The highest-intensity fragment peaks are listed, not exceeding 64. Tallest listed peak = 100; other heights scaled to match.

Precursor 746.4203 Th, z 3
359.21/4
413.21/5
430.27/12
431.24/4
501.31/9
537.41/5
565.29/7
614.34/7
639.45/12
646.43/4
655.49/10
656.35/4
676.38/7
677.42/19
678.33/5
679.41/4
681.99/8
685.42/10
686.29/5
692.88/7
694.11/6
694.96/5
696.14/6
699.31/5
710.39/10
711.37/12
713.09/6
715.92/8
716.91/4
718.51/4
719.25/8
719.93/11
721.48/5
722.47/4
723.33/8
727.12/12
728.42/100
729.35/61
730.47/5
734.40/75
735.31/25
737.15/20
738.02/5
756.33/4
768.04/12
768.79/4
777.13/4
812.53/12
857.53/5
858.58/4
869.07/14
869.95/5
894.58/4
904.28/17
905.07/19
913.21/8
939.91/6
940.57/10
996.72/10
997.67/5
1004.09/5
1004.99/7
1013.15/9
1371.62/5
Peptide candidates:
1. LVAEPSVVVGADATATAALAALAR | 0.90
PTMs: none
Chemical formula: C98H169N27O32
Calculated mass: 2236.2427 Da
Error: -1.6 ppm
Organism: Chlamydomonas reinhardtii
Measured neutral mass: 2236.239 Da
Order not fixed by the main ion series: L1-V2, A3-E4, P5-V9, G10-T14, A23-R24
Assignments:
| m/z | ion |
|---|---|
| 904.28 | y20-H2O 2+ or b20 2+ |
| 869.07 | b19 2+ |
| 768.04 | b17-H2O 2+ |
| 430.27 | y4 |
| 685.42 | y7 |
| 655.49 | b14 2+ |
| 996.72 | b22 2+ |
| 501.31 | y5 |
| 1013.15 | y22 2+ |
| 681.99 | b15-H2O 2+ |
| 913.21 | y20 2+ |
| 614.34 | y6 |
| 686.29 | y7 isotope |
| 857.53 | y9 |
| 777.13 | b17 2+ |
| 359.21 | y3 |
| 431.24 | y4 isotope |
| 894.58 | b9 |
| 756.33 | y8 |

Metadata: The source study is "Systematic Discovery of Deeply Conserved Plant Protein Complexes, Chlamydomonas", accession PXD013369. The sample under study is from Chlamydomonas reinhardtii. Proteins were cut into peptides with trypsin. MS2 resolution: low (0.5 m/z tolerance).